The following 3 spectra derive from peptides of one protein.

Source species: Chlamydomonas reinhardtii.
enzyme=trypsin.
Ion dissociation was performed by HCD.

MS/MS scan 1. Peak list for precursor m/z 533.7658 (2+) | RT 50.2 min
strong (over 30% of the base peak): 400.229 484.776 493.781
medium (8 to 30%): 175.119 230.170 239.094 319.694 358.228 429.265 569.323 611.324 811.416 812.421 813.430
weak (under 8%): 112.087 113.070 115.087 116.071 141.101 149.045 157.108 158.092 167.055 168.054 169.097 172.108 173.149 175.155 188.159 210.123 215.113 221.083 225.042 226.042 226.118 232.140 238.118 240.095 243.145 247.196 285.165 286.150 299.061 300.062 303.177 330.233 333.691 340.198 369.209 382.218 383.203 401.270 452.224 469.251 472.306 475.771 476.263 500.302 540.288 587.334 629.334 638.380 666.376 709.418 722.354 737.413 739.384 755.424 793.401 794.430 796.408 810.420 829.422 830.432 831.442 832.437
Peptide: (+229.16)-QAAS(+79.97)PAGR 99%
Ion assignments: immonium R-NH3 112.087; PA-CO internal 141.101; y1-H2O 157.108; y1-NH3 158.092; PA internal 169.097; y1 175.119; y2-NH3 215.113; PAG internal 226.118; intact tag 230.170; y2 232.140; y3-H2O 285.165; y3-NH3 286.150; y3 303.177; a1 330.233; b1 358.228; y4-H2O 382.218; y4-NH3 383.203; y4 400.229; a2 401.270; b2 429.265; y5-H3PO4 469.251; a3 472.306; precursor-H3PO4^2 484.776; b3 500.302; y6-H3PO4 540.288; b4-H3PO4 569.323; y7-H3PO4 611.324; b5-H3PO4 666.376; b6-H3PO4 737.413; b7-H3PO4 794.430

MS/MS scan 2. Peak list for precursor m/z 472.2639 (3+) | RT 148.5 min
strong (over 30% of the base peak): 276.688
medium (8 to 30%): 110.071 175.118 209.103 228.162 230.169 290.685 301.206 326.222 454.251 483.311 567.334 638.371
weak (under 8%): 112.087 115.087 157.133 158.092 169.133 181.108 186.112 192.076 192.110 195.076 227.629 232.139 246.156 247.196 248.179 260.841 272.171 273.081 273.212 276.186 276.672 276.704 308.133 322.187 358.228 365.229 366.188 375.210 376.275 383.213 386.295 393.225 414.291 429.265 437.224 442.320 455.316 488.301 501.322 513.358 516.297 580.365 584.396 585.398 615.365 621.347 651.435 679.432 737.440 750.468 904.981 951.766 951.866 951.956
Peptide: (+229.16)-ALS(+79.97)PVAIAHAR 99%
Ion assignments: immonium H 110.071; immonium R-NH3 112.087; y1-NH3 158.092; y1 175.118; AH-CO internal 181.108; y3^2 192.110; AH internal 209.103; y4^2 227.629; intact tag 230.169; y2 246.156; a1 273.212; b1 301.206; IAH internal 322.187; y3-NH3 366.188; y3 383.213; a2 386.295; AIAH internal 393.225; b2 414.291; y4-NH3 437.224; y4 454.251; b3-H3PO4 483.311; y5 567.334; b4-H3PO4 580.365; y6-NH3 621.347; y6 638.371; b5-H3PO4 679.432; y7 737.440; b6-H3PO4 750.468

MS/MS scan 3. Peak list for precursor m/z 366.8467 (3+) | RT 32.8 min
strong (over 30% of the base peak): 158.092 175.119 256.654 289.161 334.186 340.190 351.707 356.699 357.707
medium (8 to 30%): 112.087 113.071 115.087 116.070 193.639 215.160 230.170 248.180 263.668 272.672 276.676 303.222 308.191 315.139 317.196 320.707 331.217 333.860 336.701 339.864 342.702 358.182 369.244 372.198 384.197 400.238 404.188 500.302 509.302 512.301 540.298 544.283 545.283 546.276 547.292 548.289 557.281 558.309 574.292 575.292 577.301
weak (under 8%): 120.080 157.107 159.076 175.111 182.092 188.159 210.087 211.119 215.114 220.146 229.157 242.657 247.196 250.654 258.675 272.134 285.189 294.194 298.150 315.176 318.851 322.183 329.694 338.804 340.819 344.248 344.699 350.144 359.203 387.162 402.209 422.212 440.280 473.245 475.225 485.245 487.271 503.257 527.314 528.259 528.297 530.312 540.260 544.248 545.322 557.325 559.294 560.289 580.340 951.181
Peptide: (+229.16)-RAS(+79.97)ADGGR 99%
Ion assignments: immonium R-NH3 112.087; y1-H2O 157.107; y1-NH3 158.092; y1 175.119; b1^2 193.639; y2-NH3 215.114; b2^2 229.157; intact tag 230.170; b3-H3PO4^2 263.668; y3-NH3 272.134; y3 289.161; precursor-H3PO4^3 334.186; b5-H3PO4^2 356.699; y4-NH3 387.162; y4 404.188; b2-NH3 440.280; y5 475.225; y6-H3PO4 544.248

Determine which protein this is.
Uncharacterized protein (CHLRE_01g018750v5, A0A2K3E5X0).